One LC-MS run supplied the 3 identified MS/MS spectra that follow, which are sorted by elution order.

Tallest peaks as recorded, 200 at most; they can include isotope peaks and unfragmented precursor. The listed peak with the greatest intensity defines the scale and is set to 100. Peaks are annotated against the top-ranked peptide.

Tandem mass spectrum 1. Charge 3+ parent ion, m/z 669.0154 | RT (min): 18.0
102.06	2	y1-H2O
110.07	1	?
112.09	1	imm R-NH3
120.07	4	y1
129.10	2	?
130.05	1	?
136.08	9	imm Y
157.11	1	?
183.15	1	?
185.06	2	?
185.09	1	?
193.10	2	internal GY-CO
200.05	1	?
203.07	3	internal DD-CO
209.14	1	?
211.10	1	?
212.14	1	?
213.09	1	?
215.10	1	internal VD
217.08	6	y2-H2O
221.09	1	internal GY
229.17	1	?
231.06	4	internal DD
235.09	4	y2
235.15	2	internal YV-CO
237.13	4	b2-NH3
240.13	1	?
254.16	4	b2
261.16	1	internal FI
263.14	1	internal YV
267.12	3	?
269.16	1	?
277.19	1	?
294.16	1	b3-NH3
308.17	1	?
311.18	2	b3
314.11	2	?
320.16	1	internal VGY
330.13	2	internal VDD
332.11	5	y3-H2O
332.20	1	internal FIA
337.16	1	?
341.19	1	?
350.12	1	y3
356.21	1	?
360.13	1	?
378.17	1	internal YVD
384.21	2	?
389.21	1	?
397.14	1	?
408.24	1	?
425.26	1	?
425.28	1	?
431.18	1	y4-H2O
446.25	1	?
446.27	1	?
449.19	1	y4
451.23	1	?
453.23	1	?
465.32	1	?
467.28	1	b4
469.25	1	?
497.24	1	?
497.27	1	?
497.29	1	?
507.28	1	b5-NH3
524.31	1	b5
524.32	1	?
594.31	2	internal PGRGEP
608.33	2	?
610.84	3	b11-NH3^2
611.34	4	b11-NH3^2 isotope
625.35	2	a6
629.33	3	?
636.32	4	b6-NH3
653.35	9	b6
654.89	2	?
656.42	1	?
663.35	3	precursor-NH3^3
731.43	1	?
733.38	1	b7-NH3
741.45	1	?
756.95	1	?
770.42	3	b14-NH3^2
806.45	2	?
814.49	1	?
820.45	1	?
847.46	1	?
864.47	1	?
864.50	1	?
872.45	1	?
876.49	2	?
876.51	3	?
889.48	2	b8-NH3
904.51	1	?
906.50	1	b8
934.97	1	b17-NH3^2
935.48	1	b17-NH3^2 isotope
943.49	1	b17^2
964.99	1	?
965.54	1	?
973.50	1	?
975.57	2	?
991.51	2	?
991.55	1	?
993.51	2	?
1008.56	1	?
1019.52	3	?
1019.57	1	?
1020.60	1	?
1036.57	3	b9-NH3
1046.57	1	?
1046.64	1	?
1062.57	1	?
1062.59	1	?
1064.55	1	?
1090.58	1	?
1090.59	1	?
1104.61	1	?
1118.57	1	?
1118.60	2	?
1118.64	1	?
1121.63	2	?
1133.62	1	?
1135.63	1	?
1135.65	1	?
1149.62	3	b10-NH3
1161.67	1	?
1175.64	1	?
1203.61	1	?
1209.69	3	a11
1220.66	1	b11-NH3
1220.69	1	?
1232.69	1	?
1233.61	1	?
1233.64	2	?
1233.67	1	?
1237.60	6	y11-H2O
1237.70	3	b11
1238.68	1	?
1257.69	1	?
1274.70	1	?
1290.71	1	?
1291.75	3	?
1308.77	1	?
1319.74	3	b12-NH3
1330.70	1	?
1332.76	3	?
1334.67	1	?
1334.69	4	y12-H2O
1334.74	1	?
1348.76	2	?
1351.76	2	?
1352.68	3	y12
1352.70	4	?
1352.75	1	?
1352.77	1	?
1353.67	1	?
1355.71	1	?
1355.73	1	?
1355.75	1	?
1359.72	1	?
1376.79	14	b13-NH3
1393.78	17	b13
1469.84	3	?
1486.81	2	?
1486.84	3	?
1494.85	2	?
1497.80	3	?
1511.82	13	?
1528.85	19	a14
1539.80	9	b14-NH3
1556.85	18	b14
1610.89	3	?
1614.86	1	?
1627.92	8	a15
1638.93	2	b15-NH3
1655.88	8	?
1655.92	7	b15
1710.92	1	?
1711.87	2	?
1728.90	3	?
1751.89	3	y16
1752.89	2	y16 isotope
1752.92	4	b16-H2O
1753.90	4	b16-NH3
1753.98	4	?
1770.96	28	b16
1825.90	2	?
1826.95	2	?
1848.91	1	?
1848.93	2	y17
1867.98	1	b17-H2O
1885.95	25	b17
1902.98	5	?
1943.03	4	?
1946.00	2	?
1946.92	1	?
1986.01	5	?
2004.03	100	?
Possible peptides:
- RPGRGEPRFIAVGYVDDT	0.99
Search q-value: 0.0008 | Species: Homo sapiens | Neutral mass: 2004.024 Da | Order taken from the database: P7-R8, F9-A11, V12-G13

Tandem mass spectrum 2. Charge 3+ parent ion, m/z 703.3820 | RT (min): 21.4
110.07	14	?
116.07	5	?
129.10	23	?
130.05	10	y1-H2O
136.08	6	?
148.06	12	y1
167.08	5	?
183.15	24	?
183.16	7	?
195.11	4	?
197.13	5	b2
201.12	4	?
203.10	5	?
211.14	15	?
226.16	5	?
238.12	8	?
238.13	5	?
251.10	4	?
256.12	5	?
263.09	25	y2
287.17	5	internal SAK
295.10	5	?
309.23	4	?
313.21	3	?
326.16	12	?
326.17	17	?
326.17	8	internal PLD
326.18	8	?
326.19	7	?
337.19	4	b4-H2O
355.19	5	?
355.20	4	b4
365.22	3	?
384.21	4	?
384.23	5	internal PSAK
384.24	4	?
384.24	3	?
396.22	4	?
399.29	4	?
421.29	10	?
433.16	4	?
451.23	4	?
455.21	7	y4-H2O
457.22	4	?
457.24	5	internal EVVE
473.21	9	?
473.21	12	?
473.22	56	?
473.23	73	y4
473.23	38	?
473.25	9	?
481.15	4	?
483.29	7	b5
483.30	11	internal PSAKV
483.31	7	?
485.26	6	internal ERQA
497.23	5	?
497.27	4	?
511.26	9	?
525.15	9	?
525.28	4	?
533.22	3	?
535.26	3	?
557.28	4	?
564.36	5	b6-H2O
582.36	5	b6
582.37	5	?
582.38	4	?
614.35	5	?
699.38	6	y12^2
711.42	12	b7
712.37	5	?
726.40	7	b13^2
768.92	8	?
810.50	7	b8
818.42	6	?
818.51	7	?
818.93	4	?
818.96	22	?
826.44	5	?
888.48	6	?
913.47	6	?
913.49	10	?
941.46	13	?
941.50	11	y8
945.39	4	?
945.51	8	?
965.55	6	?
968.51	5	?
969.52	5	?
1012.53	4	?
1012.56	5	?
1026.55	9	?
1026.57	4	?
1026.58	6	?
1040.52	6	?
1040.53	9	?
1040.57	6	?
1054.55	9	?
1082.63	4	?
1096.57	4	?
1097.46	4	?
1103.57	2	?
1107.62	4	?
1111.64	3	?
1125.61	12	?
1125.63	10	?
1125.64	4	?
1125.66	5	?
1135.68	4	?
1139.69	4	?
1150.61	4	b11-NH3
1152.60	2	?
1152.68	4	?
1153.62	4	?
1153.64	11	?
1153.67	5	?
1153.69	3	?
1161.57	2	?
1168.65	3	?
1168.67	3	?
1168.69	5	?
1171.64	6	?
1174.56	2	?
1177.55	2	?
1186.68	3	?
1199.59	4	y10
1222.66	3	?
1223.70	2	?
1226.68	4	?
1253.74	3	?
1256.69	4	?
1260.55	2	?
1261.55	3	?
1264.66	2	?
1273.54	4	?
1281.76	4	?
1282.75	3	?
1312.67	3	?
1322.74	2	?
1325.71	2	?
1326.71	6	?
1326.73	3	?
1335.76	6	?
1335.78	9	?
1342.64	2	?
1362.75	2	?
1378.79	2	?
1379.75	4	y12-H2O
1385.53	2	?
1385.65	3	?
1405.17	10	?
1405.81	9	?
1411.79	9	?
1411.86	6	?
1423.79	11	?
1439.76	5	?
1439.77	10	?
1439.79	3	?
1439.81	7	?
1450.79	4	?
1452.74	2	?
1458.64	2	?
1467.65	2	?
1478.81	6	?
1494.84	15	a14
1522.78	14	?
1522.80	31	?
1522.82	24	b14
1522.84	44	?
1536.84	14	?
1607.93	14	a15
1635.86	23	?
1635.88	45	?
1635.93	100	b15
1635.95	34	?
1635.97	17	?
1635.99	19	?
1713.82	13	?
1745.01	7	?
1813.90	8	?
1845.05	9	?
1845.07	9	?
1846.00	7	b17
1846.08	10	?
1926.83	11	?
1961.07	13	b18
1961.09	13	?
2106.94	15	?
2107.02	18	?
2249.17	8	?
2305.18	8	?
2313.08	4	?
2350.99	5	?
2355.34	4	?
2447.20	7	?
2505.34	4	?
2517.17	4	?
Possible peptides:
- VPSAKVEVVEERQAIPLDE	0.99
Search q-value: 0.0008 | Species: Homo sapiens | Neutral mass: 2107.124 Da | Order taken from the database: V1-P2, S3-A4, R12-Q13, P16-L17

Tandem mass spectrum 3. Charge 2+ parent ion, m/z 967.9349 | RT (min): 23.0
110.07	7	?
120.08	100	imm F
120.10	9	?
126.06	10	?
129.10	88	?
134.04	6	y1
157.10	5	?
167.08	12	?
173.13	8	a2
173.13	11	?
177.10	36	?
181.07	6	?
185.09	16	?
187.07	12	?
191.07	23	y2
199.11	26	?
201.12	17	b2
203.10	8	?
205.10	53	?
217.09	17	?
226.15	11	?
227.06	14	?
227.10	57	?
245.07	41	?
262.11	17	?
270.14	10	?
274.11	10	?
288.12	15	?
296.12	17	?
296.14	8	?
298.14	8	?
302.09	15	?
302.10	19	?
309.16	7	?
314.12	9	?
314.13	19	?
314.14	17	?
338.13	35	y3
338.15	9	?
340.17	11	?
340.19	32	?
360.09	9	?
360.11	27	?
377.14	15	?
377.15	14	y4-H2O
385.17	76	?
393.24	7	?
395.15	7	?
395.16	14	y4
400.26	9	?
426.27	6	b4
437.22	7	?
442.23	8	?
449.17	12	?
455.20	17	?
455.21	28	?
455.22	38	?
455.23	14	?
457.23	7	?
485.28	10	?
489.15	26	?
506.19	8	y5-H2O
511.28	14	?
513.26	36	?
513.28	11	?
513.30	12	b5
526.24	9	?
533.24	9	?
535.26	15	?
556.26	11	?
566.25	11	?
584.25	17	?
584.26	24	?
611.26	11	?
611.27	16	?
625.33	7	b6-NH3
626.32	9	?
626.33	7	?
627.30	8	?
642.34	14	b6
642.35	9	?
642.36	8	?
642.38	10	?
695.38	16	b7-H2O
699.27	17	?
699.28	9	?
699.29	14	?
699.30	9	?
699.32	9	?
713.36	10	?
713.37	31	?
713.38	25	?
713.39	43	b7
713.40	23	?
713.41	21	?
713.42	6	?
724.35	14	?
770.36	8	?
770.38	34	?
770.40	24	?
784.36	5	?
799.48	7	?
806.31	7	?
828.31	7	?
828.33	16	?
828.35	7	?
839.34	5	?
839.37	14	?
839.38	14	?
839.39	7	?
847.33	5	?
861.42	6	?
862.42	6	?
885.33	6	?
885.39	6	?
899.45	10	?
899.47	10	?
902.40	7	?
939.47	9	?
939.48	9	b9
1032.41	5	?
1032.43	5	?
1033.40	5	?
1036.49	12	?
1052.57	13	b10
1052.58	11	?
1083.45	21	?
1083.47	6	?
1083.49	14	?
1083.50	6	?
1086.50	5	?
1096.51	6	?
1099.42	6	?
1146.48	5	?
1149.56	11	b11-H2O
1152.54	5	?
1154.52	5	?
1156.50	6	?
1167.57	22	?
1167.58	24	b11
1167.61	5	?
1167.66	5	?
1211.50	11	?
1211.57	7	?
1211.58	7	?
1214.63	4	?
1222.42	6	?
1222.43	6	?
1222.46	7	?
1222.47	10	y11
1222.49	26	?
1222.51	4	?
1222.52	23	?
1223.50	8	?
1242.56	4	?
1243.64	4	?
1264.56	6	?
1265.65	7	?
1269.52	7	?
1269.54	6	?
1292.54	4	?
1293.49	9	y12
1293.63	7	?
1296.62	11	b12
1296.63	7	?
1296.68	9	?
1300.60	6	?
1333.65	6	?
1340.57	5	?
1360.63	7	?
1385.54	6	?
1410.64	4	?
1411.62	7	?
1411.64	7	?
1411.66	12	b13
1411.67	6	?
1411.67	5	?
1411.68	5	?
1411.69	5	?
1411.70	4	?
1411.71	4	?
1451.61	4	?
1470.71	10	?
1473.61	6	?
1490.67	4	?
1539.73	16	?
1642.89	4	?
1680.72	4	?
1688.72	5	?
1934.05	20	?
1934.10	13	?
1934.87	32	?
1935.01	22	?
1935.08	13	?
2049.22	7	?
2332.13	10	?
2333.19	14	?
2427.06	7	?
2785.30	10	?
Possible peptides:
- SLKPSEAPELDEDEGFGD	0.99
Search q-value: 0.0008 | Species: Homo sapiens | Neutral mass: 1933.855 Da | Order taken from the database: S1-L2, K3-P4, P8-E9

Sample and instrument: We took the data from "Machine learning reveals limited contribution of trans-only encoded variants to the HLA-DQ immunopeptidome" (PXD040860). The sample was sourced from Homo sapiens. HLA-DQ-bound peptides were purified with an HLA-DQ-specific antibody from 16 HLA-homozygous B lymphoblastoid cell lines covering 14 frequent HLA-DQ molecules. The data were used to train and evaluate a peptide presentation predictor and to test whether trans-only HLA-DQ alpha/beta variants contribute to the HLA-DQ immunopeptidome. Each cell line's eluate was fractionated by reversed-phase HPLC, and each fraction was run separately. The sample: run type: fraction series; strain: IHW09100; material: HLA-homozygous B lymphoblastoid cells; medium: RPMI with 15% fetal bovine serum and sodium pyruvate; extract: HLA-DQ-bound peptides (SPVL3 antibody affinity eluate); fraction: RP-HPLC fraction 21. A protease was not used on the sample before the peptides were measured. Instrument | TripleTOF 5600.